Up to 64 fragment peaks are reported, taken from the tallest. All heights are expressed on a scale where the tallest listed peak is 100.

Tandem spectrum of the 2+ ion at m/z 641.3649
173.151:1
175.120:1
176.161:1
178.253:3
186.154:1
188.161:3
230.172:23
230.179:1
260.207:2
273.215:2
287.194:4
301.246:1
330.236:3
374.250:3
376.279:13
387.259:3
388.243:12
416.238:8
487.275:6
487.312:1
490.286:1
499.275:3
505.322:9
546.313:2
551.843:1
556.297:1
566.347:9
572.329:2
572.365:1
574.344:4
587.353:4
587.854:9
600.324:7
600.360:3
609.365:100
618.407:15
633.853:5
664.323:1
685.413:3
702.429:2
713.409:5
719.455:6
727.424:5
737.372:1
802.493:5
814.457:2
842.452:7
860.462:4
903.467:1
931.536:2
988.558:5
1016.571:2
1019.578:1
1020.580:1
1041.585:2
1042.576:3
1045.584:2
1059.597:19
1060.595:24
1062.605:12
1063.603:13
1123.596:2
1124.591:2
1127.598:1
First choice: (+229.16)-GEM(+15.99)TIEK(+229.16)
Match confidence: 99%
PTMs: a TMT 6/10/11-plex tag on the N-terminus, oxidation on M3 and a TMT 6/10/11-plex tag on K7 | Molecular formula: C49[13C]8H98N10[15N]2O18S | Calculated monoisotopic mass: 1280.7052 Da | Share of listed intensity explained: 55% | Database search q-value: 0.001 | Protein's organism: Desulfitobacterium hafniense | Precursor neutral mass: 1280.715 Da | Order taken from the database: none
What each peak is: 230.172 cleaved tag; 287.194 b1; 376.279 y1; 388.243 a2; 416.238 b2; 487.312 y2-H2O; 499.275 b3-CH4SO; 505.322 y2; 600.324 b4-CH4SO; 609.365 p-CH4SO(2+); 618.407 y3; 664.323 b4; 702.429 y4-NH3; 713.409 b5-CH4SO; 719.455 y4; 802.493 y5-CH4SO; 842.452 b6-CH4SO; 931.536 y6-CH4SO

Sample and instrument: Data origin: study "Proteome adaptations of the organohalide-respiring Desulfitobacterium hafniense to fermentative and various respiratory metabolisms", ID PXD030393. Derived from Desulfitobacterium hafniense DCB-2. Sample details: strain: DCB-2; material: cells; extract: OFF-Gel peptide fraction; fraction: 02. Proteolysis was carried out with trypsin. Tandem mass spectra were obtained on Orbitrap Fusion Lumos by means of HCD fragmentation.